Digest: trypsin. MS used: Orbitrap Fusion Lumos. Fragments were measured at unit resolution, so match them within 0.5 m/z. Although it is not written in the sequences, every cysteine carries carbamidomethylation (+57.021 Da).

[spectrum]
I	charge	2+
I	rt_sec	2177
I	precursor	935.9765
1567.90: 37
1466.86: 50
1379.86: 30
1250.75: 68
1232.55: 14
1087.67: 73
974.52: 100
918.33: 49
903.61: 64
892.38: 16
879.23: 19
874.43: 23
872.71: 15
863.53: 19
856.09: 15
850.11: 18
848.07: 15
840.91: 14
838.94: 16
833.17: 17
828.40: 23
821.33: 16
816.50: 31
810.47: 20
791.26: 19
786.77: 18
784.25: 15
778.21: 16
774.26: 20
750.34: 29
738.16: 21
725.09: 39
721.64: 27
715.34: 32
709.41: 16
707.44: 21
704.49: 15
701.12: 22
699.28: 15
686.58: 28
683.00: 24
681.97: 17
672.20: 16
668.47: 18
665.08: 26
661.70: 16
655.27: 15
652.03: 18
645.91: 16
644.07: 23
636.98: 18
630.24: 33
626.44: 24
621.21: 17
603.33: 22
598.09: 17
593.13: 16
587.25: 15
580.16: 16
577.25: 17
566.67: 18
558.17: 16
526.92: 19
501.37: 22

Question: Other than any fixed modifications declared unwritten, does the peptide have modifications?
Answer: Nope.

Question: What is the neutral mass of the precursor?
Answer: Take the m/z, subtract 1.00728, multiply what remains by 2, and you get 1869.938 Da.

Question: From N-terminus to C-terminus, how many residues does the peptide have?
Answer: Residues: 17.

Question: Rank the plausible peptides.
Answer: {"FGVTSEYLASADELQIK": "99%"}

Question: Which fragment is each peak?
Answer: y_9 = 974.52 | y_10 = 1087.67 | y_11 = 1250.75 | y_8 = 903.61 | y_13 = 1466.86 | y_13-H2O 2+ = 725.09 | y_14 = 1567.90 | y_7 = 816.50 | y_12 = 1379.86 | b_6-H2O = 603.33 | y_4 = 501.37

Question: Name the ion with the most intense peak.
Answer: m/z: 974.52 | Ion: y_9 | Description: the last 9 residues (ASADELQIK), charge 1+

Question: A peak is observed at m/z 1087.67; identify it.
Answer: At m/z 1087.67: y_10, corresponding to the last 10 residues (LASADELQIK), charge 1+.